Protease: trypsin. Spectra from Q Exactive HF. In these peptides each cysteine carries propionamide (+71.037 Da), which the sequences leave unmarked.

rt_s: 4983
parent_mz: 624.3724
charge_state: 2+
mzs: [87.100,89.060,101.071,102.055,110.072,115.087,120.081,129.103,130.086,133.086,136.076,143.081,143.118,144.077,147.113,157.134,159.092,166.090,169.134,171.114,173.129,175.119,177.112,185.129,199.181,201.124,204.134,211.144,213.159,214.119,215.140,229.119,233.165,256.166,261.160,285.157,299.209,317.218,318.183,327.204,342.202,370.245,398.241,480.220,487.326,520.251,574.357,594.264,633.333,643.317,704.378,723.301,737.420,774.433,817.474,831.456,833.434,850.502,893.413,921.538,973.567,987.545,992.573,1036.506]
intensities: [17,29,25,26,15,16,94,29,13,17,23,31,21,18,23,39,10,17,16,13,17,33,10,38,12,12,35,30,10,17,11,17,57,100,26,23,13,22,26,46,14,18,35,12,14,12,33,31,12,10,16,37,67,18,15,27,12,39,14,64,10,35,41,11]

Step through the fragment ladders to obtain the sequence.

The precursor at m/z 624.3724, charge 2+, has a neutral mass of 1246.730 Da.

From the C-terminus, the y series, with water plus one proton (19.018) as its origin:
y1 147.113: +128.095 = K
y2 204.134: +57.021 = G
y3 317.218: +113.084 = L/I
y5 487.326: +170.108 = possibly A + V, or G + L/I (order not shown)
y6 574.357: +87.031 = S
y7 737.420: +163.063 = Y
y8 850.502: +113.082 = L/I
y9 921.538: +71.036 = A
y10 992.573: +71.035 = A
Interval from the last y ion to the full peptide (MH+): 255.16 = possibly R + V (order not shown)

b ions: N-terminus first, starting mass one proton (1.007):
b2 143.081: +142.074 = a mass that would fit A + A
b3 256.166: +113.085 = L/I
b4 327.204: +71.038 = A
b5 398.241: +71.037 = A

Combined: (142.074 Da)LAALYS(170.108 Da)LGK. These steps give only the mass of each gap. Mass does not tell L from I, so L stands for either.

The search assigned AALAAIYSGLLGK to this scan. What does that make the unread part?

AA accounts for the 142.074 gap (calc. 142.074).
GL accounts for the 170.108 gap (calc. 170.106).
Calculated mass 1246.729 Da; observed 1246.730 Da.

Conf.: 99%
Ions assigned: [(115.087, "a2"), (129.103, "y1-H2O"), (130.086, "y1-NH3"), (136.076, "immonium Y"), (143.081, "b2"), (147.113, "y1"), (204.134, "y2"), (256.166, "b3"), (299.209, "y3-H2O"), (317.218, "y3"), (327.204, "b4"), (370.245, "a5"), (398.241, "b5"), (487.326, "y5"), (574.357, "y6"), (737.420, "y7"), (850.502, "y8"), (921.538, "y9"), (992.573, "y10")]